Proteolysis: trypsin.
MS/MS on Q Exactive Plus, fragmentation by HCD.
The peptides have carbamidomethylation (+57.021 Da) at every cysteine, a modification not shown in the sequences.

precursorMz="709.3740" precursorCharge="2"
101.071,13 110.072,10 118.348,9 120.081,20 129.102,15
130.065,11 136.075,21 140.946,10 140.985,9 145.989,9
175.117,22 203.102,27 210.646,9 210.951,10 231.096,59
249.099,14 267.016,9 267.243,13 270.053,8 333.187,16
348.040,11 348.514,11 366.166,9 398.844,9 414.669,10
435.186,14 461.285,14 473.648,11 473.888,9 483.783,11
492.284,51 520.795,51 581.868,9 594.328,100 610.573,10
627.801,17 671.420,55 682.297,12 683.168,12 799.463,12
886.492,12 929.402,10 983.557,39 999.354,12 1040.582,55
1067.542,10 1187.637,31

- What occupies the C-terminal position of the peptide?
  R, arginine.

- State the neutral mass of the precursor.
  Evaluating 2 × (m/z − 1.00728) gives 1416.733 Da.

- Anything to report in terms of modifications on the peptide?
  No, none to report.

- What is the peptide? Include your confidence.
  1. TEFGPSQPLKGTR 99%

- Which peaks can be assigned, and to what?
  175.117 = y1 +R, 333.187 = y3 +GT, 461.285 = y4 +K, 671.420 = y6 +PL, 799.463 = y7 +Q, 983.557 = y9 +PS, 492.284 = y9++, 1040.582 = y10 +G, 520.795 = y10++, 1187.637 = y11 +F, 594.328 = y11++, 231.096 = b2 +TE, 435.186 = b4 +FG, 1067.542 = b10-H2O, 203.102 = a2, 101.071 = immonium Q, 120.081 = immonium F

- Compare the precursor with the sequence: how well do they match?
  Theory gives m/z 709.3753; the error is then -1.9 ppm.

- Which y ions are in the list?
  y1, y3, y4, y6, y7, y9, y10 and y11.

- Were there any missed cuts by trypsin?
  Missed sites: 1, after K10.

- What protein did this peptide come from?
  Adenosylhomocysteinase (AXG93_4360s1170, A0A176W2L4), residues 159 to 171.